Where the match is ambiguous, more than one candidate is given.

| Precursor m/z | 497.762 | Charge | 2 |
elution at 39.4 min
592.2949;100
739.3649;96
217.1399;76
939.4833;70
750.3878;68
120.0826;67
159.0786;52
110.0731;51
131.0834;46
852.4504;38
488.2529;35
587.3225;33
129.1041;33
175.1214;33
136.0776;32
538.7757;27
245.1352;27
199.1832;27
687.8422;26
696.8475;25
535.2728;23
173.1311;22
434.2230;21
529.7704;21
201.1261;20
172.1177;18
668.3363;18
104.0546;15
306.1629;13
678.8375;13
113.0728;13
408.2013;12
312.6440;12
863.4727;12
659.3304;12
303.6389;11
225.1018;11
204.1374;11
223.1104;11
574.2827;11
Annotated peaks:
175.1214,y1
488.2529,y4
587.3225,y5
750.3878,y6
863.4727,y7
245.1352,b2
408.2013,b3
217.1399,a2
104.0546,immonium M
136.0776,immonium Y
Suggested sequence: MLYVSPER (0.99)
PTMs: none | Intensity explained: 27% | Bond coverage: 5 of 7 | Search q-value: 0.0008 | Neutral mass: 993.509 Da
Probable second peptide in the scan: TGTGTHSLFGTQMR [z=3] - b2 159.0786, y2 306.1629, y3 434.2230, y4 535.2728, y5 592.2949, y6 739.3649, y7 852.4504, y8 939.4833

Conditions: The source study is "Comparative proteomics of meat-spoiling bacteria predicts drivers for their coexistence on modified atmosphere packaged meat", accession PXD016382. Sample conditions: material: bacterial cells; medium: meat simulation medium; time: exponential growth phase. Digestion of the proteins employed trypsin. Setup: Q Exactive HF-X, HCD.